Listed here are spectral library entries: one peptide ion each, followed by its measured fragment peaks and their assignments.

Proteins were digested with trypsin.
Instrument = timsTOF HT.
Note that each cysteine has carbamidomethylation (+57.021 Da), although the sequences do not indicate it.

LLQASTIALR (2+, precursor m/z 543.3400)
* 283.144 762
* 353.148 532
* 355.235 787 [b3]
* 356.230 560
* 359.234 815 [y3]
* 359.247 601
* 371.158 853
* 412.241 466
* 417.179 399
* 430.255 670 [y8^2+]
* 482.239 396
* 487.248 478
* 492.285 560
* 549.314 856
* 573.375 2014 [y5]
* 623.377 2563
* 636.334 406
* 636.351 1334
* 660.405 5859 [y6]
* 661.392 371
* 707.385 1340
* 713.436 381 [y7-H2O]
* 724.424 1136
* 731.441 10000 [y7]
* 731.463 595
* 775.413 475
* 778.425 2568
* 803.447 296
* 823.452 264
* 841.492 4893 [y8-H2O]
* 841.495 771
* 842.475 953 [y8-NH3]
* 859.497 8223 [y8]
* 869.475 349
* 887.487 463
* 925.485 705
* 973.583 371
Conf.: 99%

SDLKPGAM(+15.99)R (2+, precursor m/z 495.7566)
* 249.098 310
* 267.111 254
* 284.173 746
* 297.119 1455
* 382.141 321
* 393.184 558 [y3]
* 395.202 893
* 399.169 998
* 400.150 470
* 413.215 1256
* 414.194 268
* 426.233 396 [b4-H2O]
* 427.162 507
* 456.242 384
* 474.901 310
* 477.205 381
* 483.267 6997 [y5-CH4SO]
* 484.260 300
* 510.229 407
* 510.233 507
* 528.241 2898
* 529.208 593
* 529.227 440
* 542.185 378
* 547.213 430
* 547.264 10000 [y5]
* 611.359 876 [y6-CH4SO]
* 616.318 245
* 640.233 316
* 657.301 570
* 675.310 5498
* 675.355 820 [y6]
* 686.292 293
* 724.443 359 [y7-CH4SO]
* 786.339 2443
* 786.353 375
* 788.448 1180 [y7]
* 793.408 268
* 803.369 1021
* 803.378 407
* 825.294 262
* 825.347 662
* 843.371 396
* 855.499 417
* 860.389 1464
* 860.396 545
* 881.443 258
* 926.374 327
* 926.508 2839
* 931.467 507
* 935.376 493
* 953.429 579
* 954.396 4043
* 969.501 270
* 971.422 8208
* 971.482 627
* 972.500 457
* 987.500 449
* 990.508 9907 [p]
Conf.: 95%

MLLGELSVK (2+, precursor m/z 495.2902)
* 267.130 323
* 300.158 496
* 333.210 1343 [y3]
* 369.174 627
* 413.238 496 [int. LLGE]
* 446.296 1270 [y4]
* 482.261 558
* 487.778 492
* 501.316 485
* 502.309 308
* 526.322 350
* 575.341 1054 [y5]
* 582.339 331
* 599.337 569
* 630.352 1131
* 632.345 439
* 632.362 6270 [y6]
* 633.385 396
* 676.389 1027
* 690.390 319
* 711.410 304
* 743.424 523
* 743.440 2173
* 743.460 627
* 745.446 10000 [y7]
* 745.464 638
* 789.471 604
* 858.518 1724
* 858.529 2303 [y8]
* 858.546 392
* 859.546 419
* 890.511 650
Conf.: 99%

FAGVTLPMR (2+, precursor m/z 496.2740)
* 276.134 676 [b3]
* 347.205 738
* 367.204 699
* 367.223 500
* 386.186 528 [y3-NH3]
* 403.213 2917 [y3]
* 408.569 519
* 482.236 619
* 487.515 667
* 516.292 743 [y4]
* 516.304 1318
* 531.298 562
* 549.307 1176
* 560.797 671
* 600.321 757 [y5-NH3]
* 613.330 447
* 617.318 1880
* 617.347 10000 [y5]
* 636.336 662
* 636.352 990
* 646.337 652
* 716.419 1233 [y6]
* 730.431 695
* 733.390 1932
* 733.405 3826
* 761.382 719
* 761.391 743
* 761.443 900
* 773.436 7988 [y7]
* 773.456 1594
* 774.425 1561
* 805.422 2737
* 844.452 486
* 844.472 3313 [y8]
* 844.479 1827
* 990.563 733
Conf.: 99%